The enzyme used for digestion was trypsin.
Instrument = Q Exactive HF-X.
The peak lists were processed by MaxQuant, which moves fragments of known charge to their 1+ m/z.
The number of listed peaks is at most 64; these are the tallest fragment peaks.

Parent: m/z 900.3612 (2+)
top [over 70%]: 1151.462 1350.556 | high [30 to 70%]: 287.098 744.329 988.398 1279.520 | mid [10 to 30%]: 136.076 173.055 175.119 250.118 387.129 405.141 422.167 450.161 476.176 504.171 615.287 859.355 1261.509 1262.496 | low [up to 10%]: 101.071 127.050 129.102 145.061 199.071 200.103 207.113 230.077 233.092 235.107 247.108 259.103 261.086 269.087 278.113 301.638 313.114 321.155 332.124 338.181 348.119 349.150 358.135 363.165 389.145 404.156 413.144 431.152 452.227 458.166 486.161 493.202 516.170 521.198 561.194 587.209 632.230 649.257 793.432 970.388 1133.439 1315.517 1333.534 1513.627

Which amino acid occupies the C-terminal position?
R (arginine).

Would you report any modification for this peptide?
No, none.

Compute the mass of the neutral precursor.
The expression (m/z − 1.00728) × 2 evaluates to 1798.708 Da.

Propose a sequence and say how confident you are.
GDNYAQYEDEYNYR
Estimated probability: 0.99

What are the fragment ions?
101.071 imm. Q
136.076 imm. Y
145.061 a2
173.055 b2
175.119 y1
200.103 internal AQ
207.113 internal YA-CO
230.077 internal DN
235.107 internal YA
250.118 internal NY-CO
259.103 a3
269.087 b3-H2O
278.113 internal NY
287.098 b3
321.155 y2-NH3
338.181 y2
349.150 internal NYA
363.165 internal YAQ
422.167 a4
450.161 b4
452.227 y3
493.202 a5
504.171 b5-NH3
521.198 b5
615.287 y4
632.230 b6-NH3
649.257 b6
744.329 y5
859.355 y6
970.388 y7-H2O
988.398 y7
1151.462 y8
1261.509 y9-H2O
1262.496 y9-NH3
1279.520 y9
1333.534 y10-NH3
1350.556 y10
1513.627 y11

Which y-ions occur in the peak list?
y1, y2, y3, y4, y5, y6, y7, y8, y9, y10 and y11.

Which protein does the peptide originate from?
Bone sialoprotein 2 (ibsp.S, A0A1L8HME4), residues 222 to 235.

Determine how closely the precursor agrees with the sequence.
+0.4 ppm, based on a calculated m/z of 900.3608.